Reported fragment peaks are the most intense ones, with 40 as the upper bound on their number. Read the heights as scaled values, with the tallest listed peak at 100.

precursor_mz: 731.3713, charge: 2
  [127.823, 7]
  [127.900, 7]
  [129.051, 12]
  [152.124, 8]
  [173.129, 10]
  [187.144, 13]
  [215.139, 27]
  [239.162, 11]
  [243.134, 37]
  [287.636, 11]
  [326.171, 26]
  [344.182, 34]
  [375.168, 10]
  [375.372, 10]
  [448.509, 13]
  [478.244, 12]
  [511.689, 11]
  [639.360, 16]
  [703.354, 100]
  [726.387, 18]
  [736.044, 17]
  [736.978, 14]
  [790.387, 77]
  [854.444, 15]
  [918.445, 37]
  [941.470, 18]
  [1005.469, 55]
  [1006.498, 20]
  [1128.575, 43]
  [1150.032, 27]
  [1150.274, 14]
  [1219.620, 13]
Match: LETLSQSPQGRVM(ox)
Estimated confidence: very high
Chemical formula: C60H104N18O22S
Theoretical neutral mass: 1460.7293 Da
Share of listed intensity explained: 61%
Cleavages seen: 7 of 12
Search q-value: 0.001
Source protein: Poly(rC)-binding protein 1 (PCBP1, Q15365)
Protein positions: 167-179
Observed mass: 1460.728 Da
Annotated peaks:
a2	215.139
b2	243.134
b3-H2O	326.171
b3	344.182
y4	478.244
y6-CH4SO	639.360
y6	703.354
y7-CH4SO	726.387
y7	790.387
y8-CH4SO	854.444
y8	918.445
y9	1005.469

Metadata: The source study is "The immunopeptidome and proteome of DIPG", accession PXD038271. Sample organism: Homo sapiens. Immunopeptidomics of patient-derived diffuse intrinsic pontine glioma (DIPG) cell lines to find HLA class I-presented peptide targets for immunotherapy. Four HLA-A*02:01-positive cell lines were lysed and HLA complexes captured sequentially, first with the anti-HLA-A2 antibody BB7.2, then with the pan class I antibody W6/32, giving one run per antibody per line. Conditions of this sample: strain: SU-DIPG35; material: cultured cells; health: diffuse intrinsic pontine glioma; medium: tumor stem medium; extract: HLA-A2 peptide pull-down (BB7.2); method: Q Exactive Plus, nanoLC-MS/MS DDA. Protease: none.